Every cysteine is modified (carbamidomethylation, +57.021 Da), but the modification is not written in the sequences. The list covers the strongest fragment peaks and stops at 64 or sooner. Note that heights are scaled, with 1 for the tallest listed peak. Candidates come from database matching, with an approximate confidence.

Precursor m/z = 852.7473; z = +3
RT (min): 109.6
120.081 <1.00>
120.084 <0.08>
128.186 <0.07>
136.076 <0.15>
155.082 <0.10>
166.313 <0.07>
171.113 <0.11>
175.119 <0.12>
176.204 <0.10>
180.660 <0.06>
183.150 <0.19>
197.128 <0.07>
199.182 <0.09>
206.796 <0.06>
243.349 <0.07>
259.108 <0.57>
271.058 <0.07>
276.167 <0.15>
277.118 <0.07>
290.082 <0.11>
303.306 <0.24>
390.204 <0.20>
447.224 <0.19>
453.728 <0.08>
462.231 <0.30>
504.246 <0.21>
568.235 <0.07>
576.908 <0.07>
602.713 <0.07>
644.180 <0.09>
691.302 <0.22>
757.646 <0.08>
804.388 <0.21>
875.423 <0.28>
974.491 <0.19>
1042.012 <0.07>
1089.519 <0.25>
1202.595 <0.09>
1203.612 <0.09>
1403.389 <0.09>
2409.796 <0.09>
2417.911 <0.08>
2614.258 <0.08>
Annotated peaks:
ion	m/z
y1	175.12
y2	276.17
y4	462.23
y6	691.30
y7	804.39
y8	875.42
y9	974.49
y10	1089.52
y11	1202.60
b2	277.12
b3	390.20
b4	447.22
b5	504.25
b2-H2O	259.11
int. GP	155.08
int. LG	171.11
int. CE	290.08
Imm-F	120.08
Top hit: [Acetyl]-SFLGGFFGPICEIDVALNDGETR
Conf.: high, 99%
Modifications: acetylation on the N-terminus | Elemental formula: C114H170N28O37S | Monoisotopic mass: 2555.2002 Da | Mass error: +7.8 ppm | Explained intensity: 66% | Bond coverage: 13 of 22 | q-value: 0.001 | Species: Mus musculus | Residues the ladder does not order: S1-F2, F6-E12, N18-D19, G20-E21

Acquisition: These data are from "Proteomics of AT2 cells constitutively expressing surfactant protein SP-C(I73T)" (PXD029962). The sample was prepared from Mus musculus. Sample details: strain: C57BL/6J; material: isolated lung alveolar type 2 cells; genotype: Sftpc I73T knock-in with Emc3 deletion in AT2 cells (I73T/CreERT;Emc3 flox/flox). Cleavage enzyme: trypsin. The instrument in this experiment was Q Exactive HF; ions were fragmented by HCD.